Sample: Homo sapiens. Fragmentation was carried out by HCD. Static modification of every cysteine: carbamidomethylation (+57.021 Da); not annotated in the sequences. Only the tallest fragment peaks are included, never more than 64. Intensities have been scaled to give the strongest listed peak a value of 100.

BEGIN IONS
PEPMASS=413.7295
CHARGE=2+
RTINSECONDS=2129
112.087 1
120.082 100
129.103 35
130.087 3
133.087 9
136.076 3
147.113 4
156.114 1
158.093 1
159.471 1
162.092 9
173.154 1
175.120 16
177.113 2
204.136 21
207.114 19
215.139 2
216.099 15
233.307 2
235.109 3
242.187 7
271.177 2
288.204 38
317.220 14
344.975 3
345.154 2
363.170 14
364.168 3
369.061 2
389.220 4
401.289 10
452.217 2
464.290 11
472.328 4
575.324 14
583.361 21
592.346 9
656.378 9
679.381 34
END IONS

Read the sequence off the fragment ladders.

Taking the precursor at m/z 413.7295 with its charge of 2+, we get a neutral mass of 825.444 Da.

Reading from the C-terminal end, the y series starts at water plus a proton (19.018):
y1 147.113: +128.095 = K
y2 204.136: +57.023 = G
y3 317.220: +113.084 = L/I
y4 464.290: +147.070 = F
y5 592.346: +128.056 = Q
y6 679.381: +87.035 = S
Interval from the last y ion to the full peptide (MH+): 147.07 = F

b-ion ladder, read starting at the N-terminus, from a single proton (1.007):
b2 235.109: +234.102 = possibly A + Y, or F + S, or H + P
b3 363.170: +128.061 = Q

Peptide match FSQFLGK; calc. mass 825.438 Da. Note that the steps do not separate L from I.

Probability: 0.99
What each peak is:
mz,ion
120.082,imm. F
129.103,y1-H2O+
130.087,y1-NH3+
147.113,y1+
204.136,y2+
207.114,a2+
216.099,internal SQ
235.109,b2+
317.220,y3+
345.154,b3-H2O+
363.170,b3+
389.220,internal QFL
464.290,y4+
575.324,y5-NH3+
592.346,y5+
679.381,y6+